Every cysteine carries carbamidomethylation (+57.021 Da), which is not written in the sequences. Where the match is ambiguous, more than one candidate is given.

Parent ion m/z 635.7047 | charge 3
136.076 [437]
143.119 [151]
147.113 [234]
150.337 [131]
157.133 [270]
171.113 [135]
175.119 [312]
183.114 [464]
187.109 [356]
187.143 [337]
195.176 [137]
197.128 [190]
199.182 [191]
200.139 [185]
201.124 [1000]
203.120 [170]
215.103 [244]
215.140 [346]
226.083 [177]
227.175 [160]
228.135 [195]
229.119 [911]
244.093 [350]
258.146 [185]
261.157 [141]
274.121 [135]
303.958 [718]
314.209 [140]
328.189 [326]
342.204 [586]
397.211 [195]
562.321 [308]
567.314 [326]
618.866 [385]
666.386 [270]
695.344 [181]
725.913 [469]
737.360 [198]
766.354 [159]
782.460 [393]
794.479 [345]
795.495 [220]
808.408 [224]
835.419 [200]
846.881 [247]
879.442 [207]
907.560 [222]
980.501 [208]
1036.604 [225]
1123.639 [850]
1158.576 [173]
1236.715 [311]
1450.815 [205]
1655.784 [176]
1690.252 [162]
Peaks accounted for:
147.11 y1
397.21 y3
567.31 y5
666.39 y6
794.48 y7
907.56 y8
1036.60 y9
1123.64 y10
562.32 y10²⁺
1236.72 y11
618.87 y11²⁺
1450.82 y13
725.91 y13²⁺
229.12 b2
342.20 b3
782.46 b7
201.12 a2
314.21 a3
143.12 internal GI-CO
171.11 internal GI
187.11 internal DV-CO
199.18 internal IL-CO
215.10 internal DV
227.18 internal IL
258.15 internal GIS
328.19 internal LDV
136.08 immonium Y
Peptide candidates:
* LDILDVLSEIKVGISYK [confident, 99%]
Modified residues: none | Chemical formula: C88H149N19O27 | Theoretical neutral mass: 1904.0870 Da | Precursor error: +2.7 ppm | Intensity explained: 59% | Cleavages seen: 12 of 16 | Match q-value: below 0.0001 | Protein: Adenylosuccinate synthetase isozyme 1 (Adss1, P28650) | Location: 364-380 | Observed mass: 1904.092 Da | Order not fixed by the main ion series: L1-D2, D5-V6, G13-I14, S15-Y16

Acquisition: organism=Mus musculus. Proteolysis was carried out with trypsin. Precursors were fragmented using HCD; instrument: Q Exactive HF.